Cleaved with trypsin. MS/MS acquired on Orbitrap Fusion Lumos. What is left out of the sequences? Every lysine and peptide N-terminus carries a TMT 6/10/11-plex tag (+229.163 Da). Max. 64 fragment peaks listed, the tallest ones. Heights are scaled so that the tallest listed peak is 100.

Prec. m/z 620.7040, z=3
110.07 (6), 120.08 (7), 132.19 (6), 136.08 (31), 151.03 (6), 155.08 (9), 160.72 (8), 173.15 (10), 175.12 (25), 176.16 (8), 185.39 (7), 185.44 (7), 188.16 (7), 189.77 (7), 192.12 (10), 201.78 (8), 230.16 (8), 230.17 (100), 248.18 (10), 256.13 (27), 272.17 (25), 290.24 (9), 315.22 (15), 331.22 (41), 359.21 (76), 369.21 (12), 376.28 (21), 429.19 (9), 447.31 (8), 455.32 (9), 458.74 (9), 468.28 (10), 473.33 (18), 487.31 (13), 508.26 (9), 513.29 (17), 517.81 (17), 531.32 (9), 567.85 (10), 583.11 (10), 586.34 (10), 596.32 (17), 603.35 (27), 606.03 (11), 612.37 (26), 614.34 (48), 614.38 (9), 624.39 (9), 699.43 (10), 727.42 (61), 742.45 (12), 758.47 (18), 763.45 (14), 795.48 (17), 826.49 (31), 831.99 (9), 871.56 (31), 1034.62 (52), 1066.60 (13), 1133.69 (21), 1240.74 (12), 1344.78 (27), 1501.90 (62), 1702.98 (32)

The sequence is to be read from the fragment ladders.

Precursor m/z 620.7040 at 3+ works out to 1859.090 Da neutral mass.

y ladder (C-terminus first), start = water + proton (19.018):
y1 175.12: +156.10 = R
y2 272.17: +97.05 = P
y4 758.47: +486.30 = a gap, perhaps E + K(+229.16)
y5 871.56: +113.09 = L/I
y6 1034.62: +163.06 = Y
y7 1133.69: +99.07 = V
y? 1501.90: +368.21 = an unresolved gap
The whole peptide (MH+) lies 358.20 above the last y ion, matching E with the terminal +229.16

b series | from N-terminus | start H+ (1.007):
b1 359.21: +358.20 = E with the terminal +229.16
b3 513.29: +154.08 = a gap, perhaps G + P
b4 614.34: +101.05 = T
b5 727.42: +113.08 = L/I
b6 826.49: +99.07 = V

Reading, N- to C-terminus: E[154.08 Da]TLVYL[486.30 Da]PR (unresolved stretches are given as masses). Mass does not tell L from I, so L stands for either.

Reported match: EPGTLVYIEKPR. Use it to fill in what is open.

154.08 = PG (calculated 154.074)
486.30 = EK(+229.16) (calculated 486.300)
Whole peptide: calculated 1859.092 Da, measured 1859.090.

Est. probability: 99%
Peaks accounted for:
| m/z | ion |
|---|---|
| 136.08 | imm(Y) |
| 155.08 | int PG |
| 175.12 | y1 |
| 230.17 | intact tag |
| 256.13 | int PGT |
| 272.17 | y2 |
| 315.22 | y3^2 |
| 331.22 | a1 |
| 359.21 | b1 |
| 369.21 | int PGTL |
| 455.32 | int KP |
| 468.28 | int PGTLV |
| 487.31 | int EK |
| 513.29 | b3 |
| 517.81 | y6^2 |
| 586.34 | a4 |
| 596.32 | b4-18 |
| 614.34 | b4 |
| 699.43 | a5 |
| 727.42 | b5 |
| 742.45 | y11-18^2 |
| 758.47 | y4 |
| 763.45 | int YIEK |
| 826.49 | b6 |
| 871.56 | y5 |
| 1034.62 | y6 |
| 1133.69 | y7 |
| 1501.90 | y11 |